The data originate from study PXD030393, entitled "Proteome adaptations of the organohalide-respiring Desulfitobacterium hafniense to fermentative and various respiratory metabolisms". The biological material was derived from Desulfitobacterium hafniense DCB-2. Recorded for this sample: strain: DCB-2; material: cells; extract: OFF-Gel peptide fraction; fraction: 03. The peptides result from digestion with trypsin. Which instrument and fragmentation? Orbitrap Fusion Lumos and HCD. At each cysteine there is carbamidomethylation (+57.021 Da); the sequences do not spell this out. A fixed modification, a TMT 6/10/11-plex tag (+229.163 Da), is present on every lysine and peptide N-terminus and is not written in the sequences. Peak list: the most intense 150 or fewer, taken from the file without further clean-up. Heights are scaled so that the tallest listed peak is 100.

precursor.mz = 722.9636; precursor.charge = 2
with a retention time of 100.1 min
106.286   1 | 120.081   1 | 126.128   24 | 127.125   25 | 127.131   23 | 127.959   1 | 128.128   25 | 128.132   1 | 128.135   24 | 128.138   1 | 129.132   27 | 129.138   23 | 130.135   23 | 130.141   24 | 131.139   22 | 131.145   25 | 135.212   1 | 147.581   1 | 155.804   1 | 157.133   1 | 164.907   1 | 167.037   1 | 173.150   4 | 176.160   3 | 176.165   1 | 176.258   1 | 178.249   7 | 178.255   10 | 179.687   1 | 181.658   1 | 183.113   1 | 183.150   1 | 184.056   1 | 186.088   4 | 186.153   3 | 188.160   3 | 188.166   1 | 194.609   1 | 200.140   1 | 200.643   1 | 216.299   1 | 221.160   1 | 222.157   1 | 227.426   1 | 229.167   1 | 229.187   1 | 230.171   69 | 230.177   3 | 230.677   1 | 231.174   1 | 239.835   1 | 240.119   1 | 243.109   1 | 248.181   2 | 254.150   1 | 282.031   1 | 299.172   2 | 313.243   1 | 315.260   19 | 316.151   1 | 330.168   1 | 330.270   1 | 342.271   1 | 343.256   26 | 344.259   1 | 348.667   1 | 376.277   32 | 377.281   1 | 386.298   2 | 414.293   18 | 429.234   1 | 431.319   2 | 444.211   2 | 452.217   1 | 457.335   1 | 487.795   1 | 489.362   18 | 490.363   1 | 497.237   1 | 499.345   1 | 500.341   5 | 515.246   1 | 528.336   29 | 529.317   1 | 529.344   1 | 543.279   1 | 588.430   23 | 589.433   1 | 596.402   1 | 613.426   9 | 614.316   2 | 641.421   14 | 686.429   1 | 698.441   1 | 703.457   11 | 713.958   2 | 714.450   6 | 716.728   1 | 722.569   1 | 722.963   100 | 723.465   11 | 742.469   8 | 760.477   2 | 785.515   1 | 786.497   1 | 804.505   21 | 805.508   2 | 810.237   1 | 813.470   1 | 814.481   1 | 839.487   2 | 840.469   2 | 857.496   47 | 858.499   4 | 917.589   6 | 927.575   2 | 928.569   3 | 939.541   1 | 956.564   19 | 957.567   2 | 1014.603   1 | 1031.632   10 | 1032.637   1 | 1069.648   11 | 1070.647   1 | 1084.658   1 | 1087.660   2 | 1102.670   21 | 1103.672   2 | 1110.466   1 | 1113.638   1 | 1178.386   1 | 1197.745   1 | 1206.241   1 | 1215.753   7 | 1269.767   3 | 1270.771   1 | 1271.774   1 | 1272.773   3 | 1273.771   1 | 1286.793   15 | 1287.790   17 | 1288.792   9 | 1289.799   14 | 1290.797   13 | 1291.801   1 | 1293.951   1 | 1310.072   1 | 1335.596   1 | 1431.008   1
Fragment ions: 126.128: reporter, 127.125: reporter, 127.131: reporter, 128.128: reporter, 128.132: reporter, 128.135: reporter, 128.138: reporter, 129.132: reporter, 129.138: reporter, 130.135: reporter, 130.141: reporter, 131.139: reporter, 131.145: reporter, 186.088: internal-AN, 230.171: whole tag, 231.174: whole tag 13C, 299.172: internal-ANI, 315.260: a1, 316.151: internal-TDV, 330.168: internal-ITD, 343.256: b1, 344.259: b1 13C, 376.277: y1, 377.281: y1 13C, 386.298: a2, 414.293: b2, 429.234: internal-ITDV, 444.211: internal-NITD, 489.362: y2, 490.363: y2 13C, 500.341: a3, 528.336: b3, 529.344: b3 13C, 588.430: y3, 589.433: y3 13C, 613.426: a4, 641.421: b4, 686.429: y4-NH3, 703.457: y4, 713.958: precursor-H2O²⁺, 714.450: precursor-NH3²⁺, 722.963: precursor²⁺, 723.465: precursor²⁺ 13C, 742.469: b5, 786.497: y5-H2O, 804.505: y5, 805.508: y5 13C, 839.487: b6-H2O, 840.469: b6-NH3, 857.496: b6, 858.499: b6 13C, 917.589: y6, 928.569: a7, 939.541: b7-NH3, 956.564: b7, 957.567: b7 13C, 1014.603: y7-NH3, 1031.632: y7, 1032.637: y7 13C, 1069.648: b8, 1070.647: b8 13C, 1084.658: y8-H2O, 1102.670: y8, 1103.672: y8 13C
Peptide candidates:
* IANITDVIK, probability 99%
PTMs: only the fixed ones
Calculated monoisotopic mass: 1443.9067 Da
Mass error: +4.1 ppm
Explained intensity: 82%
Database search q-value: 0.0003
From protein: Methyl-accepting chemotaxis sensory transducer (Dhaf_4393, B8FVJ6)
Protein's organism: Desulfitobacterium hafniense
Observed mass: 1443.913 Da
Residues the ladder does not order: none